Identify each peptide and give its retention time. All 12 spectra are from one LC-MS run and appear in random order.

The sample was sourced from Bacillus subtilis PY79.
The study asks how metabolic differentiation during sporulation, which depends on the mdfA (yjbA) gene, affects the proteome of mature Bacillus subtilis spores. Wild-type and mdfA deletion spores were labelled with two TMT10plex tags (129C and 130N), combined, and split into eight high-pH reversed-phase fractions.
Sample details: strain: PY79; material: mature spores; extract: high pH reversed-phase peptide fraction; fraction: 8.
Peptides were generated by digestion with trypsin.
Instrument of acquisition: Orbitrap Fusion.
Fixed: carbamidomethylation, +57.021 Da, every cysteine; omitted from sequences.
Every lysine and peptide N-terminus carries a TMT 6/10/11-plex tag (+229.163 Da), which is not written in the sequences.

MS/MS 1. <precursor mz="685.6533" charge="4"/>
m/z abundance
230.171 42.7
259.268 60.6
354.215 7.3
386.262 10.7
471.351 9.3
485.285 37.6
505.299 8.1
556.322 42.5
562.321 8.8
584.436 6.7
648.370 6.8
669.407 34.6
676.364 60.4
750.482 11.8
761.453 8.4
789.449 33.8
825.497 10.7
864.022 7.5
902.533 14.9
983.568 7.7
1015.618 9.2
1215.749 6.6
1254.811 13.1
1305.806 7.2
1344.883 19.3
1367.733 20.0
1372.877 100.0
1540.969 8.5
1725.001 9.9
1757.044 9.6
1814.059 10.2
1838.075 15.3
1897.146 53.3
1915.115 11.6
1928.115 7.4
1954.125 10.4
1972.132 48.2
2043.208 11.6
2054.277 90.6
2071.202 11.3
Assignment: FGAGNILLKPASEGTGVIAGGPVR
Match confidence: 99%
Labelled peaks: 230.171 cleaved tag | 354.215 y3-NH3 | 471.351 internal LK | 485.285 y5 | 505.299 b3 | 556.322 y6 | 562.321 b4 | 584.436 internal LLK | 648.370 a5 | 669.407 y7 | 676.364 b5 | 761.453 a6 | 789.449 b6 | 825.497 y9 | 902.533 b7 | 983.568 y11 | 1015.618 b8 | 1344.883 a9 | 1367.733 y15 | 1372.877 b9 | 1540.969 b11 | 1725.001 y16 | 1757.044 b13 | 1814.059 b14 | 1838.075 y17 | 1915.115 b15 | 1954.125 b16-H2O | 1972.132 b16 | 2043.208 a17 | 2071.202 b17
tR = 79.1 min

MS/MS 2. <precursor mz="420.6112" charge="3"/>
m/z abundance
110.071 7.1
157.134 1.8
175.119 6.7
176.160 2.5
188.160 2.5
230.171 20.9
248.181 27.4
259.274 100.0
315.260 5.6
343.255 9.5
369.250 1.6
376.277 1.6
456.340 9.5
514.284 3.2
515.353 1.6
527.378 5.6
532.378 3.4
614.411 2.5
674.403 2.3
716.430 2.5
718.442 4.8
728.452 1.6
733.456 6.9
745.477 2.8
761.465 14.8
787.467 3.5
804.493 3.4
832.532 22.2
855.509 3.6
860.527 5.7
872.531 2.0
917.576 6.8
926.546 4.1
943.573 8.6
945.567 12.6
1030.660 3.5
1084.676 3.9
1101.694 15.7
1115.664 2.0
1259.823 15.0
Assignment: LIASNKR
Match confidence: 99%
Labelled peaks: 175.119 y1 | 230.171 cleaved tag | 315.260 a1 | 343.255 b1 | 456.340 b2 | 515.353 y2-NH3 | 527.378 b3 | 532.378 y2 | 614.411 b4 | 716.430 y4-NH3 | 728.452 b5 | 733.456 y4 | 787.467 y5-NH3 | 804.493 y5 | 917.576 y6 | 1259.823 parent
tR = 28.1 min

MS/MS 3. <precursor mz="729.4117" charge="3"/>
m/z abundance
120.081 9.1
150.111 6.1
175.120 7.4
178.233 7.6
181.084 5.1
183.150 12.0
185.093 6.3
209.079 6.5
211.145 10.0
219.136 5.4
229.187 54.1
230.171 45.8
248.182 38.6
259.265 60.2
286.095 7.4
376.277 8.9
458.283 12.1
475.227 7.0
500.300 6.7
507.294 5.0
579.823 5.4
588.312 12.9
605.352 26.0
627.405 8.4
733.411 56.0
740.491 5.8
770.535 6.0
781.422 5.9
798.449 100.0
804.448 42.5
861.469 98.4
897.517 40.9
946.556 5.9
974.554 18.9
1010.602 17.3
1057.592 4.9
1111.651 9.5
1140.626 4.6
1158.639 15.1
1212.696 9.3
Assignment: DLFQAGLTTIVPIIGGGER
Match confidence: 90%
Labelled peaks: 120.081 F immonium | 175.120 y1 | 183.150 internal PI-CO | 211.145 internal PI | 230.171 cleaved tag | 458.283 b2 | 475.227 y5 | 588.312 y6 | 605.352 b3 | 733.411 b4 | 781.422 y8-NH3 | 798.449 y8 | 804.448 b5 | 861.469 b6 | 897.517 y9 | 946.556 a7 | 974.554 b7 | 1010.602 y10 | 1057.592 b8-H2O | 1111.651 y11 | 1158.639 b9-H2O | 1212.696 y12
tR = 108.7 min

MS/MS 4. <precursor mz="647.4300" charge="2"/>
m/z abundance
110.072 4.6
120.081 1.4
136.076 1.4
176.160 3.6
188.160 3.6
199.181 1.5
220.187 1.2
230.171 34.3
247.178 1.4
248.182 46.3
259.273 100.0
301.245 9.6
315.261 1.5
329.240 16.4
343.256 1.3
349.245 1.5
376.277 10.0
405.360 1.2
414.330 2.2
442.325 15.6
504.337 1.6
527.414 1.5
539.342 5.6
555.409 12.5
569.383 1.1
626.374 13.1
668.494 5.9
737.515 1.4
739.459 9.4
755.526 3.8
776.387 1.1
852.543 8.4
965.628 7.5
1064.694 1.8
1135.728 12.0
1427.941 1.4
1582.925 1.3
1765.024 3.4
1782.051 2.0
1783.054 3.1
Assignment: VIIISYK
Match confidence: 99%
Labelled peaks: 136.076 Y immonium | 230.171 cleaved tag | 301.245 a1 | 329.240 b1 | 376.277 y1 | 414.330 a2 | 442.325 b2 | 527.414 a3 | 539.342 y2 | 555.409 b3 | 626.374 y3 | 668.494 b4 | 737.515 b5-H2O | 739.459 y4 | 755.526 b5 | 852.543 y5 | 965.628 y6
tR = 68.0 min

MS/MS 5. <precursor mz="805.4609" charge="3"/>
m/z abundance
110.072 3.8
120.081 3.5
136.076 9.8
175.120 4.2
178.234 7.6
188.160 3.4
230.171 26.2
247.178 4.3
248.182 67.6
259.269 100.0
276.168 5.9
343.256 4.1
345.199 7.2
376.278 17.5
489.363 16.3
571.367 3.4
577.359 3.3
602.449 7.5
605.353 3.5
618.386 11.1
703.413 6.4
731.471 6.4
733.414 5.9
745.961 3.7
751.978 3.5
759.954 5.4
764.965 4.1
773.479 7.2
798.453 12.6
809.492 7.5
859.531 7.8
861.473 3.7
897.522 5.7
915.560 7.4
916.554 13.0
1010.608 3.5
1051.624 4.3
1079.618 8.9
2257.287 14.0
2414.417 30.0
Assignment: LFQLQGYYGTGLNQIIK
Match confidence: 90%
Labelled peaks: 120.081 F immonium | 136.076 Y immonium | 230.171 cleaved tag | 343.256 b1 | 376.278 y1 | 489.363 y2 | 602.449 y3 | 618.386 b3 | 731.471 b4 | 859.531 b5 | 916.554 b6 | 1051.624 a7 | 1079.618 b7 | 2414.417 parent
tR = 99.5 min

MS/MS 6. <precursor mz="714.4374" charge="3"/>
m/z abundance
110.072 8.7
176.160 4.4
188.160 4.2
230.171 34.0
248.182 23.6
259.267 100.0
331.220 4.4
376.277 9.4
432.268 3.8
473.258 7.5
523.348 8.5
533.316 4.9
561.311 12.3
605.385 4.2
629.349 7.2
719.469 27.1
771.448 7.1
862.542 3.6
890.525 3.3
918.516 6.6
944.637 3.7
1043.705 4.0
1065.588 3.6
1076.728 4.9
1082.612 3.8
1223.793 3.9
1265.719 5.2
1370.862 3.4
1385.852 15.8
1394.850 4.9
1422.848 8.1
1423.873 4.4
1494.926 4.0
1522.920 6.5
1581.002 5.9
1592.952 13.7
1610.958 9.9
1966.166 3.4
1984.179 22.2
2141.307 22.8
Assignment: TTEPLFFKPVFK
Match confidence: 99%
Labelled peaks: 230.171 cleaved tag | 331.220 b1 | 376.277 y1 | 432.268 b2 | 523.348 y2 | 533.316 a3 | 561.311 b3 | 605.385 y3-NH3 | 719.469 y4 | 771.448 b5 | 862.542 internal PLFFK | 890.525 a6 | 918.516 b6 | 1065.588 b7 | 1076.728 y5 | 1223.793 y6 | 1370.862 y7 | 1394.850 a8 | 1422.848 b8 | 1581.002 y9 | 2141.307 parent
tR = 85.1 min

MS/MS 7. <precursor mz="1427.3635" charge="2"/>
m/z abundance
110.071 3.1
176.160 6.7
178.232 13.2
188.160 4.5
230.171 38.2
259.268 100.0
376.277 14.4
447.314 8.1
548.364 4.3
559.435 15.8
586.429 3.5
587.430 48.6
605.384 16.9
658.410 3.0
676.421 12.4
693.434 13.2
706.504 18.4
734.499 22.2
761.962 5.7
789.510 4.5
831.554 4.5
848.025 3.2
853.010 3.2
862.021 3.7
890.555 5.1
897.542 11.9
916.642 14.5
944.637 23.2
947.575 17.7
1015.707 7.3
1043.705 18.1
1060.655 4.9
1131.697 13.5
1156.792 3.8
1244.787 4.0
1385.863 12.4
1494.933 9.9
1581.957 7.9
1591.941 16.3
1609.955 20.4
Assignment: KFPLVLGGDHSIAIGTLAGTAK
Match confidence: 99%
Labelled peaks: 110.071 H immonium | 230.171 cleaved tag | 376.277 y1 | 447.314 y2 | 548.364 y3 | 559.435 a1 | 587.430 b1 | 605.384 y4 | 658.410 y5-H2O | 676.421 y5 | 706.504 a2 | 734.499 b2 | 789.510 y6 | 831.554 b3 | 853.010 b12-H2O 2+ | 862.021 b12 2+ | 890.555 y7 | 897.542 b13 2+ | 916.642 a4 | 944.637 b4 | 947.575 y8 | 1015.707 a5 | 1043.705 b5 | 1060.655 y9 | 1131.697 y10 | 1156.792 b6 | 1244.787 y11 | 1385.863 b9 | 1581.957 a11 | 1591.941 b11-H2O | 1609.955 b11
tR = 84.0 min

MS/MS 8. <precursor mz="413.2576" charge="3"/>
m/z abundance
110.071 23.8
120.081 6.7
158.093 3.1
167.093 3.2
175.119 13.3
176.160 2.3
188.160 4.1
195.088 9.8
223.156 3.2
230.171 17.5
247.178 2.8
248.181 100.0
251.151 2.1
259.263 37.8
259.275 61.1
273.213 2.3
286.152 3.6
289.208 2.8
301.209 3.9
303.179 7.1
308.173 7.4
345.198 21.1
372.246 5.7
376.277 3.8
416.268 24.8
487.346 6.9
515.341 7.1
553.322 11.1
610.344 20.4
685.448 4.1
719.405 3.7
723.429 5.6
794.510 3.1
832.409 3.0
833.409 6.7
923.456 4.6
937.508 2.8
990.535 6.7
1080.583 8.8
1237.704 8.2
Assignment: VSVLGHIQR
Match confidence: 99%
Labelled peaks: 110.071 H immonium | 158.093 y1-NH3 | 175.119 y1 | 230.171 cleaved tag | 286.152 y2-NH3 | 303.179 y2 | 308.173 internal LGH | 416.268 b2 | 487.346 a3 | 515.341 b3 | 553.322 y4 | 610.344 y5 | 685.448 b5 | 723.429 y6
tR = 23.9 min

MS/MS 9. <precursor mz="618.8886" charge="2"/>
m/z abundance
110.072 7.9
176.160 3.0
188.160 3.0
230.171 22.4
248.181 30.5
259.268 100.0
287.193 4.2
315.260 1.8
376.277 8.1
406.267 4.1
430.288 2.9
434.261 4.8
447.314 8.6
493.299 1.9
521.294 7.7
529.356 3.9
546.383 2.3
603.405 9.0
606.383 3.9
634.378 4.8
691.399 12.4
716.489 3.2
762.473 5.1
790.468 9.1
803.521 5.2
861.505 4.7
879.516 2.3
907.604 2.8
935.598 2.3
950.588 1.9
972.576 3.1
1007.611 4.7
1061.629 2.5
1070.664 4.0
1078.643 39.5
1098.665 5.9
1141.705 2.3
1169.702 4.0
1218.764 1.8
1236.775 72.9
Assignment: GFSLGVAK
Match confidence: 99%
Labelled peaks: 230.171 cleaved tag | 287.193 b1 | 376.277 y1 | 406.267 a2 | 430.288 y2-NH3 | 434.261 b2 | 447.314 y2 | 493.299 a3 | 521.294 b3 | 529.356 y3-NH3 | 546.383 y3 | 603.405 y4 | 606.383 a4 | 634.378 b4 | 691.399 b5 | 716.489 y5 | 762.473 a6 | 790.468 b6 | 803.521 y6 | 861.505 b7 | 950.588 y7 | 1236.775 parent
tR = 58.5 min

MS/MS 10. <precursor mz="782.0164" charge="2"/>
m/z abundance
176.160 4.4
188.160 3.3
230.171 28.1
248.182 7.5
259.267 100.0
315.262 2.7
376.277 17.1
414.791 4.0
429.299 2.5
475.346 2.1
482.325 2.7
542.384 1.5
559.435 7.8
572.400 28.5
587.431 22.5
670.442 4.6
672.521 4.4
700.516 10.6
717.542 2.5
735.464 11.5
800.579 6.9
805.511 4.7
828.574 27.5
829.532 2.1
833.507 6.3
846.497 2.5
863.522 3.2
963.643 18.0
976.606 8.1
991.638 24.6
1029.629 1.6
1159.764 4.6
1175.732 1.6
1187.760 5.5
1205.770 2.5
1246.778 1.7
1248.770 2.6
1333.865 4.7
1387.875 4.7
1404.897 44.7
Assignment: KLQYPVK
Match confidence: 99%
Labelled peaks: 230.171 cleaved tag | 376.277 y1 | 475.346 y2 | 559.435 a1 | 572.400 y3 | 587.431 b1 | 672.521 a2 | 700.516 b2 | 735.464 y4 | 800.579 a3 | 828.574 b3 | 846.497 y5-NH3 | 863.522 y5 | 963.643 a4 | 976.606 y6 | 991.638 b4 | 1159.764 a6 | 1187.760 b6
tR = 44.3 min

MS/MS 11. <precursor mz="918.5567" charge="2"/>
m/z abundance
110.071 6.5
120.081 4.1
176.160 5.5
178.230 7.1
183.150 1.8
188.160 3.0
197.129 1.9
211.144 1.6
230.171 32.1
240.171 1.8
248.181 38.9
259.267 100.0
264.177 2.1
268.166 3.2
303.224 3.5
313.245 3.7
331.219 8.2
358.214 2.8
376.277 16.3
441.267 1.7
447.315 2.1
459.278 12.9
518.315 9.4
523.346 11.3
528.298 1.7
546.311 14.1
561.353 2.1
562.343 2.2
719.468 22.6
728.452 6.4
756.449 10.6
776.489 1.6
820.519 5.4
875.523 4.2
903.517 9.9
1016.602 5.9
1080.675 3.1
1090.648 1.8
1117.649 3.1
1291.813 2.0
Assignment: TQSPIFLTPVFK
Match confidence: 99%
Labelled peaks: 120.081 F immonium | 230.171 cleaved tag | 303.224 a1 | 331.219 b1 | 358.214 internal PIF | 376.277 y1 | 441.267 b2-H2O | 459.278 b2 | 518.315 a3 | 523.346 y2 | 528.298 b3-H2O | 546.311 b3 | 719.468 y4 | 728.452 a5 | 756.449 b5 | 820.519 y5 | 875.523 a6 | 903.517 b6 | 1016.602 b7 | 1080.675 y7 | 1117.649 b8
tR = 89.9 min

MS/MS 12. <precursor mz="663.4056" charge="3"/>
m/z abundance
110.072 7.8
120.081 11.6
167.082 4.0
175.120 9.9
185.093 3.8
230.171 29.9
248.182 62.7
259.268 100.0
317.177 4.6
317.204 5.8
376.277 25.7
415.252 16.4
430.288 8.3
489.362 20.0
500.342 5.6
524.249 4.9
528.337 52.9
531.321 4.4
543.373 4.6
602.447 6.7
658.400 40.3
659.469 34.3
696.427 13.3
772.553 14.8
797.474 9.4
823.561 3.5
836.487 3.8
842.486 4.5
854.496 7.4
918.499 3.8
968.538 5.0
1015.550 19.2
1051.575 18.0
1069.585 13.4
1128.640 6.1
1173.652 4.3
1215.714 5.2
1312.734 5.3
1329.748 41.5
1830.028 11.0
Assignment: NAIPATGNTFIGLLK
Match confidence: 99%
Labelled peaks: 120.081 F immonium | 230.171 cleaved tag | 376.277 y1 | 415.252 b2 | 489.362 y2 | 500.342 a3 | 528.337 b3 | 602.447 y3 | 659.469 y4 | 696.427 b5 | 772.553 y5 | 797.474 b6 | 836.487 b7-H2O | 854.496 b7 | 968.538 b8 | 1051.575 b9-H2O | 1069.585 b9 | 1329.748 b11
tR = 89.1 min